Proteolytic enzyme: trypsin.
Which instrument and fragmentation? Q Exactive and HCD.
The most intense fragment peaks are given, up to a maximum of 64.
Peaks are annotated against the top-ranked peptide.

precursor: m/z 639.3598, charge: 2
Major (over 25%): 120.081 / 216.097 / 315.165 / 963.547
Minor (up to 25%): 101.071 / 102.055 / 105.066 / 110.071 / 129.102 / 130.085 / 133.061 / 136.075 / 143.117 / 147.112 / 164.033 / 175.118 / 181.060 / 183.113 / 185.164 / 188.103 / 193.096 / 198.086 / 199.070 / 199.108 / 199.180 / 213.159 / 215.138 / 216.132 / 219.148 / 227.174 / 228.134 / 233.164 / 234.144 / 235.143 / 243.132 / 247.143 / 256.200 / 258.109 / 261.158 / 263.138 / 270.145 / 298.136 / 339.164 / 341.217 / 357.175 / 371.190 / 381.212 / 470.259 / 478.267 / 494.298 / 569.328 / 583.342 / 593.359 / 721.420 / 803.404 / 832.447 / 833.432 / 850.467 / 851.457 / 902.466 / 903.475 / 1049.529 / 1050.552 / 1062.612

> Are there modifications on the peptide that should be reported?
Nope.

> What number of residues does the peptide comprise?
It has 11 residues.

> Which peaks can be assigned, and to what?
{"101.071": "Imm-Q", "102.055": "Imm-E", "120.081": "Imm-F", "129.102": "y1-18", "130.085": "y1-17", "147.112": "y1", "185.164": "int. VI-28", "188.103": "a2", "198.086": "b2-18", "199.070": "b2-17", "213.159": "int. VI", "215.138": "int. IE-28", "216.097": "b2", "216.132": "y2-18", "228.134": "int. QV", "233.164": "int. LF-28", "234.144": "y2", "243.132": "int. IE", "258.109": "int. EQ", "261.158": "int. LF", "298.136": "b3-17", "315.165": "b3", "339.164": "int. EQV-18", "341.217": "int. QVI", "357.175": "int. EQV", "371.190": "int. IEQ", "381.212": "y3", "470.259": "int. QVIE", "494.298": "y4", "593.359": "y5", "721.420": "y6", "832.447": "y7-18", "833.432": "y7-17", "850.467": "y7", "963.547": "y8", "1062.612": "y9"}

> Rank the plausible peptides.
1) SQVIEQVLFSK (high)

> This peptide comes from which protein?
WD40 repeat-containing protein (wdr75, Q55EH5, Dictyostelium discoideum), residues 784 to 794.

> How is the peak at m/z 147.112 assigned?
At m/z 147.112: y1, corresponding to the last residue (K), charge 1+.

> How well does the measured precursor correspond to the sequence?
The computed m/z is 639.3586; the error is therefore +1.8 ppm.

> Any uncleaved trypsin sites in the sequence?
No site was missed.